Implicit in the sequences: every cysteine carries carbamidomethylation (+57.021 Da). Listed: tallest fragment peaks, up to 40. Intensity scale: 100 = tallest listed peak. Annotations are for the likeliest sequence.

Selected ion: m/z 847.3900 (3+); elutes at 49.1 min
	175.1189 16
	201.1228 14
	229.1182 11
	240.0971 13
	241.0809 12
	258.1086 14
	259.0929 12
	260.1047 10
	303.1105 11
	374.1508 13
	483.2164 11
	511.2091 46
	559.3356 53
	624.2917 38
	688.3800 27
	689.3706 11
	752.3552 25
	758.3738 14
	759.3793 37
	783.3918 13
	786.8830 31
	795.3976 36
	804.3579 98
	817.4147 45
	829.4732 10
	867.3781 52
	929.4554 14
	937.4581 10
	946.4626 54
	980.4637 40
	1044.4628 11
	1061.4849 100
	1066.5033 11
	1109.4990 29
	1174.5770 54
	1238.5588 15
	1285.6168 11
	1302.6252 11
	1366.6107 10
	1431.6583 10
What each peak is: [(201.1228, "internal DL-CO"), (229.1182, "internal DL"), (240.0971, "internal EQ-H2O"), (241.0809, "internal EE-H2O"), (258.1086, "internal EQ"), (259.0929, "internal EE"), (303.1105, "b(2)"), (374.1508, "b(3)"), (483.2164, "a(4)"), (511.2091, "b(4)"), (559.3356, "y(5)"), (624.2917, "b(5)"), (688.3800, "y(6)"), (752.3552, "b(6)"), (817.4147, "y(7)"), (867.3781, "b(7)"), (946.4626, "y(8)"), (980.4637, "b(8)"), (1044.4628, "y(9)-NH3"), (1061.4849, "y(9)"), (1109.4990, "b(9)"), (1174.5770, "y(10)"), (1238.5588, "b(10)"), (1285.6168, "y(11)-NH3"), (1302.6252, "y(11)"), (1366.6107, "b(11)"), (1431.6583, "y(12)")]
Proposed peptide: [+43.0058]-MQAHIQDLEEQLDEEEGARQK
Confidence: 90%
Molecular formula: C103H166N32O41S; Monoisotopic mass: 2539.1609 Da; Error: -5.0 ppm; Intensity explained: 71%; Bonds covered: 15 of 20; Residues whose order the peaks leave open: M1-Q2, G17-K21

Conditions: Taxonomy: Homo sapiens. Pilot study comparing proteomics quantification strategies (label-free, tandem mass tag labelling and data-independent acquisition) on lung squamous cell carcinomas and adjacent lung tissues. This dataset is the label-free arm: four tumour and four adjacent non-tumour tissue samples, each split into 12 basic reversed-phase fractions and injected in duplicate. Experimental condition: material: lung tissue; clinical group: lung squamous cell carcinoma tumor; method: label-free LC-MS/MS, Q Exactive, basic reversed-phase fractionation; fraction: bRPLC fraction 01. Digestion of the proteins employed trypsin. Fragmentation | HCD.